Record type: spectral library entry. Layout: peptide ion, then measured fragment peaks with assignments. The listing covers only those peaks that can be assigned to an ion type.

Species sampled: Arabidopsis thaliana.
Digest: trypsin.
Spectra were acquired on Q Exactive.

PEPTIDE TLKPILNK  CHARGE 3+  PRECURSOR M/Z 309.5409
129.103 <999> "y1-H2O"
130.087 <170> "y1-NH3"
147.114 <350> "y1"
187.145 <167> "a2"
197.130 <20> "b2-H2O"
215.141 <91> "b2"
244.132 <59> "y2-NH3"
244.167 <202> "y4++"
261.158 <132> "y2"
292.693 <45> "y5++"
324.230 <23> "internal PIL"
339.241 <23> "internal LKP"
374.243 <129> "y3"
487.323 <34> "y4"
584.380 <247> "y5"
Estimated confidence: 99%

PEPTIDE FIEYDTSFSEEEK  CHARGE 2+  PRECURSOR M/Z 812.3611
120.082 <695> "imm F"
129.103 <384> "y1-H2O"
130.087 <101> "y1-NH3"
136.076 <201> "imm Y"
147.114 <232> "y1"
189.088 <32> "internal TS"
215.140 <73> "internal IE-CO"
217.083 <122> "internal DT"
233.166 <999> "a2"
243.136 <74> "internal IE"
258.145 <94> "y2-H2O"
261.160 <421> "b2"
276.157 <83> "y2"
362.206 <27> "a3"
387.190 <32> "y3-H2O"
390.204 <107> "b3"
405.201 <55> "y3"
534.240 <80> "y4"
621.278 <217> "y5"
768.345 <136> "y6"
855.377 <162> "y7"
956.423 <203> "y8"
1071.458 <204> "y9"
1234.517 <250> "y10"
1345.546 <86> "y11-H2O"
1363.560 <275> "y11"
Estimated confidence: 99%